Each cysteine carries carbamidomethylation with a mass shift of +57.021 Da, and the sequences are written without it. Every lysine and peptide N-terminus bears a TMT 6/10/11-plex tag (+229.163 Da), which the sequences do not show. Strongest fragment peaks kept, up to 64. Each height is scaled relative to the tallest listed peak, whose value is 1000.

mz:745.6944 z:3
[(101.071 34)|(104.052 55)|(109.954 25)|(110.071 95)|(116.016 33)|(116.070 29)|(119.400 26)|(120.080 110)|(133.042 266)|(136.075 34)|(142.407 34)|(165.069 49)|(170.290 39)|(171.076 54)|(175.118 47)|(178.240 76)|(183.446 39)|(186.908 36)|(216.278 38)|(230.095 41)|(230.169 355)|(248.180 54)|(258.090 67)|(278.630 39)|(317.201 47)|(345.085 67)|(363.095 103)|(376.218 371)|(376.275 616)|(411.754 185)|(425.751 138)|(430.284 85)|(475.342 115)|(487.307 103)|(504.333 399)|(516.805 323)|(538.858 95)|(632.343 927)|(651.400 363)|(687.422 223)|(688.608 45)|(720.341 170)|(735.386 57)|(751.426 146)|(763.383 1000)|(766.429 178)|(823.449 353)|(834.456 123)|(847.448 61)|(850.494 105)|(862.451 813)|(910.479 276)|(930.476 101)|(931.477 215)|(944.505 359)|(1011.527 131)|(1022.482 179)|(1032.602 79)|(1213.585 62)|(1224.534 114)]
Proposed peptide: SLSDMVCSDTSGDFQK
Match confidence: almost certain, 99%
Mods: only the fixed ones; Chemical formula: C87[13C]8H153N21[15N]2O34S2; Calculated mass: 2234.0601 Da; Precursor mass error: +0.6 ppm; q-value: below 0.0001; Source protein: Annexin (ANXA13, A0ABI7YC11); Stretches of unproven order: S3-D4, S8-D9
Fragment annotation: 376.275 y1 | 504.333 y2 | 651.400 y3 | 766.429 y4 | 823.449 y5 | 910.479 y6 | 1011.527 y7 | 1213.585 y9 | 317.201 b1 | 430.284 b2 | 632.343 b4 | 763.383 b5 | 862.451 b6 | 1022.482 b7 | 1224.534 b9 | 487.307 y2-NH3 | 735.386 a5 | 834.456 a6 | 345.085 internal-CSD-H2O | 363.095 internal-CSD | 101.071 immonium Q | 104.052 immonium M | 120.080 immonium F | 133.042 immonium C(cam) | 230.169 cleaved tag
Probable second peptide in the scan: VHLGDVISIQPCPDVK, charge 3, m/z 745.76; its peaks: 475.342 y2 | 687.422 y4 | 751.426 b5 | 847.448 y5 | 850.494 b6 | 944.505 y6

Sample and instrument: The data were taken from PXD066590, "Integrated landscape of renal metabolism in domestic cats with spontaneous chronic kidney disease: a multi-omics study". Sample from Felis catus. The sample: material: kidney cortex. Digestion protease: trypsin. Acquisition was done on Orbitrap Fusion Lumos.